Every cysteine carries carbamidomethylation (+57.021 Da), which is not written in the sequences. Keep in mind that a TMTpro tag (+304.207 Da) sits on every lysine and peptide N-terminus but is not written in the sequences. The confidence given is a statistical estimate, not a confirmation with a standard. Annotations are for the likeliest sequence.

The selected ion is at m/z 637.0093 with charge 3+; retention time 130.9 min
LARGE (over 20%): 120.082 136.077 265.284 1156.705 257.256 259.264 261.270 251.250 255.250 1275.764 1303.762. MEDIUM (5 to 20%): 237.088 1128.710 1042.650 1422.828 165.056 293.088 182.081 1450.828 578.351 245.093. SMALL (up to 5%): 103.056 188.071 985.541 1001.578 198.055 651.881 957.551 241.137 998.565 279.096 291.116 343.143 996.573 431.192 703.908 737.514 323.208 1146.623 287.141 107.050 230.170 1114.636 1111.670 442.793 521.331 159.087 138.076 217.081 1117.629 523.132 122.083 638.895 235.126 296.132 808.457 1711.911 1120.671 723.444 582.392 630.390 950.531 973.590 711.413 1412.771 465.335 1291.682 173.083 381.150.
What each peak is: {"y1 +Y": 182.081, "b1 +K": 737.514, "b2^2+ +F": 442.793, "b4 +TG": 1042.650, "b6 +NF": 1303.762, "b7 +F": 1450.828, "y2-17": 279.096, "a6": 1275.764, "a7": 1422.828, "immonium F": 120.082, "immonium Y": 136.077}
Call: KFTGNFFYNY
Certainty: strong
Monoisotopic mass: 1908.0067 Da; Mass error: -0.3 ppm; Matched intensity: 34%; Cleavages seen: 6 of 9; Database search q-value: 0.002; Protein match: 7-dehydrocholesterol reductase (Dhcr7, A0A9J7JLT9); Taxon: Cricetulus griseus; Cleavage: one end was not made by the enzyme; Residues whose order the peaks leave open: T3-G4, N5-F6, Y8-N9

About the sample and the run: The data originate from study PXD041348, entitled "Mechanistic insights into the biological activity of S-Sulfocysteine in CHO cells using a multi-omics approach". Organism: Cricetulus griseus. Experimental condition: run type: fraction series; strain: CHO-K1 GS; material: cells; extract: tryptic peptides, high pH reversed-phase fraction; fraction: fraction 4. Protein digestion was performed with trypsin. These spectra were measured on timsTOF Pro.